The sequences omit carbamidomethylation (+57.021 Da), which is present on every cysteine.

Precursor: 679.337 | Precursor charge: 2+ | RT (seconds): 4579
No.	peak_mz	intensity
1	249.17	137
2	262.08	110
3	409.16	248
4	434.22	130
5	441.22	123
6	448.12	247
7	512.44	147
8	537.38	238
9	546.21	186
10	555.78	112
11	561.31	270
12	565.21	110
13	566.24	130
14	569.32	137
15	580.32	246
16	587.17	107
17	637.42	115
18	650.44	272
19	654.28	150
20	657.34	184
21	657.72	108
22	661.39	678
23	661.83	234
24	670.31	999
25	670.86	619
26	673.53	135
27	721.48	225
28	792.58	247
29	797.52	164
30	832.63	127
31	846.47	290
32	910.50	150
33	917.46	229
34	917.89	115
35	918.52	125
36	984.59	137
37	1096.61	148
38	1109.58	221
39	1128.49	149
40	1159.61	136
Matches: {"FTTTDAALQFSR": "very high"}
Formula: C60H92N16O20
Bonds covered: 7 of 11
Protein: UPF3 domain-containing protein (AB1Y20_007422, A0AB34IXR8)
Precursor neutral mass: 1356.659 Da
Order not shown by the fragments: F1-T2, T3-D5, S11-R12
Matched peaks: b2 = 249.17 | y2 = 262.08 | y3 = 409.16 | y4 = 537.38 | b5 = 566.24 | b6 = 637.42 | y5 = 650.44 | prec-H2O^2 = 670.31 | y6 = 721.48 | y7 = 792.58 | b10 = 1096.61 | y10 = 1109.58

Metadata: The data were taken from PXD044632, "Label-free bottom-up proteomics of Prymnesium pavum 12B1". The sample analysed here came from Prymnesium parvum. Conditions of this sample: strain: 12B1; material: lyophilized cell pellet; extract: tryptic peptides (urea/SDS lysate). The sample was digested using trypsin. Recorded with CID fragmentation (instrument: Orbitrap Fusion). MS2 resolution: low (0.5 m/z tolerance).